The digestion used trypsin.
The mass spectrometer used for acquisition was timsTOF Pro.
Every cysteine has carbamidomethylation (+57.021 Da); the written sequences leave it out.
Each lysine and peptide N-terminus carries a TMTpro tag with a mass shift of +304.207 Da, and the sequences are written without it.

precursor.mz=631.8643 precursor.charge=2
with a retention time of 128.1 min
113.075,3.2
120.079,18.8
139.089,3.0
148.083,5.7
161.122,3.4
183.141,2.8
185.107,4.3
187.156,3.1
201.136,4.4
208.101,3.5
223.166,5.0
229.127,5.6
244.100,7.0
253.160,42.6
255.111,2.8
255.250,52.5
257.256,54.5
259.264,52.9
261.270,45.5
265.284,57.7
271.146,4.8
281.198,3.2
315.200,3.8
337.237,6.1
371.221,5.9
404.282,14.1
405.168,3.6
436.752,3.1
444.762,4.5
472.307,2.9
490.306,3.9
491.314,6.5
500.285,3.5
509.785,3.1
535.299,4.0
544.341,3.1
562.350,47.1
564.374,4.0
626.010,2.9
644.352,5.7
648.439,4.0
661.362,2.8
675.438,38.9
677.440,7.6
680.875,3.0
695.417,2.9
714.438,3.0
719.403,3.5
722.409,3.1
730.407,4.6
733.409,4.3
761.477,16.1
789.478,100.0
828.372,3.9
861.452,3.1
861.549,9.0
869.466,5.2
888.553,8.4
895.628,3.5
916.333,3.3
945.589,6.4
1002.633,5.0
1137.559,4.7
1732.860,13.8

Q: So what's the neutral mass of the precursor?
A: 1261.714 Da, the result of (m/z minus 1.00728) times 2.

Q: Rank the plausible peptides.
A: VSALNVLQD (fairly high)

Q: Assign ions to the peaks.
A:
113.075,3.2 none
120.079,18.8 none
139.089,3.0 none
148.083,5.7 none
161.122,3.4 none
183.141,2.8 none
185.107,4.3 none
187.156,3.1 none
201.136,4.4 none
208.101,3.5 none
223.166,5.0 none
229.127,5.6 none
244.100,7.0 none
253.160,42.6 none
255.111,2.8 none
255.250,52.5 none
257.256,54.5 none
259.264,52.9 none
261.270,45.5 none
265.284,57.7 none
271.146,4.8 none
281.198,3.2 none
315.200,3.8 none
337.237,6.1 none
371.221,5.9 none
404.282,14.1 b1
405.168,3.6 none
436.752,3.1 none
444.762,4.5 none
472.307,2.9 none
490.306,3.9 none
491.314,6.5 b2
500.285,3.5 none
509.785,3.1 none
535.299,4.0 none
544.341,3.1 b3-18
562.350,47.1 b3
564.374,4.0 none
626.010,2.9 none
644.352,5.7 none
648.439,4.0 none
661.362,2.8 none
675.438,38.9 b4
677.440,7.6 none
680.875,3.0 none
695.417,2.9 none
714.438,3.0 none
719.403,3.5 none
722.409,3.1 none
730.407,4.6 none
733.409,4.3 none
761.477,16.1 none
789.478,100.0 b5
828.372,3.9 none
861.452,3.1 none
861.549,9.0 none
869.466,5.2 none
888.553,8.4 b6
895.628,3.5 none
916.333,3.3 none
945.589,6.4 none
1002.633,5.0 none
1137.559,4.7 none
1732.860,13.8 none

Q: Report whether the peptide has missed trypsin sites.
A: The peptide contains none.

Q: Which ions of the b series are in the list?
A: b1, b2, b3, b4, b5 and b6.